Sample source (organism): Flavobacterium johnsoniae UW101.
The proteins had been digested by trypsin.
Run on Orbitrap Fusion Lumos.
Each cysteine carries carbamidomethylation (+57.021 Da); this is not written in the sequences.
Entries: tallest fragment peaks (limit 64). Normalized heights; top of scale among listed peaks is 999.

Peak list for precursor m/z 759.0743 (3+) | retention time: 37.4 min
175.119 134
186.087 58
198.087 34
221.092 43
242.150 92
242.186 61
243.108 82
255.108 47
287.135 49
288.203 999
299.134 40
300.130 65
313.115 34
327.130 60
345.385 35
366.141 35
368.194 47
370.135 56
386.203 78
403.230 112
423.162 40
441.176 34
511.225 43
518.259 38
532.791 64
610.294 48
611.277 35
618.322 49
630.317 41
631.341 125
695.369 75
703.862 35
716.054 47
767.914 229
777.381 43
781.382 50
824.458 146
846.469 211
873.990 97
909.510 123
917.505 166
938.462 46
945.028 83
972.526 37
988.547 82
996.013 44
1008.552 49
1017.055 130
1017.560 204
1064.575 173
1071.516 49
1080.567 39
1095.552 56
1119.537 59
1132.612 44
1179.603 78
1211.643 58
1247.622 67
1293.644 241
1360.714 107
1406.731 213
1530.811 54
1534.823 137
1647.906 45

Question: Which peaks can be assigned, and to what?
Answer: 175.119: y1 | 186.087: int(GQ) | 242.150: int(AAV) | 242.186: int(IK) | 243.108: b3 | 287.135: int(GSAA) | 288.203: y2 | 300.130: b4 | 370.135: b5-NH3 | 386.203: y3-NH3 | 403.230: y3 | 441.176: b6-NH3 | 511.225: b7-H2O | 518.259: y4 | 532.791: y9^2 | 610.294: b8-H2O | 611.277: b8-NH3 | 631.341: y5 | 703.862: y12^2 | 767.914: y13^2 | 824.458: y14^2 | 846.469: y7 | 873.990: y15^2 | 909.510: y16^2 | 917.505: y8 | 945.028: y17^2 | 988.547: y18^2 | 1017.055: y19^2 | 1017.560: y19^2+i | 1064.575: y9 | 1179.603: y10 | 1211.643: b13 | 1293.644: y11 | 1406.731: y12 | 1534.823: y13 | 1647.906: y14

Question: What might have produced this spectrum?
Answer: GGQGSAAVIKLNDFASKLDDIR
Match probability: 0.99

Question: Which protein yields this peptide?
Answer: Hypothetical lipoprotein (Fjoh_0823, A5FLQ8), residues 350 to 371.